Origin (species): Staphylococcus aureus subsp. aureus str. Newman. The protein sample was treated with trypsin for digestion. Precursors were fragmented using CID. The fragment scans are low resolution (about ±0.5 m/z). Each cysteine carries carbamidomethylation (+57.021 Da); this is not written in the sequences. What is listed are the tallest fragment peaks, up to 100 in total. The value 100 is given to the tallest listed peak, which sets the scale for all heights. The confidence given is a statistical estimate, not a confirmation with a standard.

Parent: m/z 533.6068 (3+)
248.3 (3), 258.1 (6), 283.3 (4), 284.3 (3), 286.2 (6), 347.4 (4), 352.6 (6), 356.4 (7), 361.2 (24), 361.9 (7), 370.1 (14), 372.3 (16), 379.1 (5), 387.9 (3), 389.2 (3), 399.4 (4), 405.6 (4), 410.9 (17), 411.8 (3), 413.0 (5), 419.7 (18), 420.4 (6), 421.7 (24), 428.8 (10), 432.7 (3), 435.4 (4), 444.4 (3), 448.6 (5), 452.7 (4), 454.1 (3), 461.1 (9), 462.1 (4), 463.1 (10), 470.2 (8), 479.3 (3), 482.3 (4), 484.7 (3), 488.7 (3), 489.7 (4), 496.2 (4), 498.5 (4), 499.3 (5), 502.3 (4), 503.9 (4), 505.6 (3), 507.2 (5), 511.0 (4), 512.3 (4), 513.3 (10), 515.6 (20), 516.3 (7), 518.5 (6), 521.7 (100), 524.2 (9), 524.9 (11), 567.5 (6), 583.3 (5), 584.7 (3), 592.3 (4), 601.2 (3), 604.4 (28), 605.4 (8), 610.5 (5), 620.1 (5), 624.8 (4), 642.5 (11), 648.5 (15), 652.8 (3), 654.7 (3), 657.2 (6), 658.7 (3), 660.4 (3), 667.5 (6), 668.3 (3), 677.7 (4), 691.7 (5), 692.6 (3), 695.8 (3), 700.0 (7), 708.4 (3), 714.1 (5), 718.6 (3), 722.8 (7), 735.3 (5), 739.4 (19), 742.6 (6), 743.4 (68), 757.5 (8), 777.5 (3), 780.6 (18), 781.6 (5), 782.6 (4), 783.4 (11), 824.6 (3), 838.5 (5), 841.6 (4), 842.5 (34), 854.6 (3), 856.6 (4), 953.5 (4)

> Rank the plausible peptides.
EK(+8)FNTEVTENLMK(+8)
Reliability: 0.99

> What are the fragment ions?
743.4: y6
842.5: y7
421.7: y7^2
739.4: b6-H2O
419.7: b7-H2O^2
372.3: y6^2
648.5: b11-H2O^2
642.5: y5
513.3: y4
428.8: b7^2
757.5: b6
286.2: y2
856.6: b7
399.4: y3

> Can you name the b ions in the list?
b6 and b7.